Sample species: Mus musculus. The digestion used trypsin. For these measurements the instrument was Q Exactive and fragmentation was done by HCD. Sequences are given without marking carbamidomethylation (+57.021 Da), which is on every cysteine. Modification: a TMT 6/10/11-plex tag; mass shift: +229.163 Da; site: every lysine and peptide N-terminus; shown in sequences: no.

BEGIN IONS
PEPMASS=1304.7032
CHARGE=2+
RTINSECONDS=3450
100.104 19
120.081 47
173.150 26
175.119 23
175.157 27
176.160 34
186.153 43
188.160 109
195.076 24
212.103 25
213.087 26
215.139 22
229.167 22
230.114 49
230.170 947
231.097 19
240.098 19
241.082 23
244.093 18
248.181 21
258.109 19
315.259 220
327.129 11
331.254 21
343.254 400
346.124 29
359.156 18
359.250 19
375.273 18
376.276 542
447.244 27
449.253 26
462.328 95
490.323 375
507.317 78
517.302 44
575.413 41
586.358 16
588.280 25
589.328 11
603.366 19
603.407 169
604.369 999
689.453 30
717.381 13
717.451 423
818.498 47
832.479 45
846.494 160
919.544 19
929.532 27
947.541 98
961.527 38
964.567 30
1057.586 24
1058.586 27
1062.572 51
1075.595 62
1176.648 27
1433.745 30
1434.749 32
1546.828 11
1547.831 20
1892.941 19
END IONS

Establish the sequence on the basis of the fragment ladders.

Precursor m/z = 1304.7032, charge = 2+, neutral mass = 2607.392 Da.

From the C-terminus, the y series, with water plus one proton (19.018) as its origin:
y1 376.276: +357.258 = K(+229.16)
y2 507.317: +131.041 = M
y3 604.369: +97.052 = P
y5 832.479: +228.110 = a gap (could be D + L/I, or E + V, or M + P, in either order)
y6 961.527: +129.048 = E
y7 1062.572: +101.045 = T
Gap between the last y ion and the whole peptide (MH+): 1545.83 = a gap, left open

In the b series, reading runs from the N-terminus and begins at a proton (1.007):
b1 343.254: +342.247 = L/I with the terminal +229.16
b2 490.323: +147.069 = F
b3 603.407: +113.084 = L/I
b4 717.451: +114.044 = N
b5 846.494: +129.043 = E
b6 947.541: +101.047 = T
b7 1075.595: +128.054 = Q
b8 1176.648: +101.053 = T
b10 1433.745: +257.097 = a gap (could be A + W, or C(+57.02) + P, or E + Q, in either order)
b11 1546.828: +113.083 = L/I

What the steps support is LFLNETQT[257.097]LTE[228.110]PMK; they leave the rest open. I and L are not distinguished.

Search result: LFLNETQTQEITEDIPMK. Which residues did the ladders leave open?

The gap of 257.097 is QE, calculated 257.101.
The gap of 228.110 is DI, calculated 228.111.
The peptide's calculated mass is 2607.387 Da.

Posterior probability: 0.99
Peak annotations: [(120.081, "immonium F"), (212.103, "internal TQ-H2O"), (213.087, "internal ET-H2O"), (215.139, "internal IT"), (230.114, "internal TQ"), (230.170, "tag ion"), (231.097, "internal ET"), (240.098, "internal QE-H2O"), (244.093, "internal NE"), (258.109, "internal QE"), (315.259, "a1"), (343.254, "b1"), (346.124, "internal TED"), (359.156, "internal ETQ"), (359.250, "y1-NH3"), (376.276, "y1"), (462.328, "a2"), (490.323, "b2"), (507.317, "y2"), (575.413, "a3"), (586.358, "y3-H2O"), (603.407, "b3"), (604.369, "y3"), (689.453, "a4"), (717.451, "b4"), (818.498, "a5"), (832.479, "y5"), (846.494, "b5"), (919.544, "a6"), (929.532, "b6-H2O"), (947.541, "b6"), (961.527, "y6"), (1057.586, "b7-H2O"), (1058.586, "b7-H2O iso1"), (1062.572, "y7"), (1075.595, "b7"), (1176.648, "b8"), (1433.745, "b10"), (1434.749, "b10 iso1"), (1546.828, "b11")]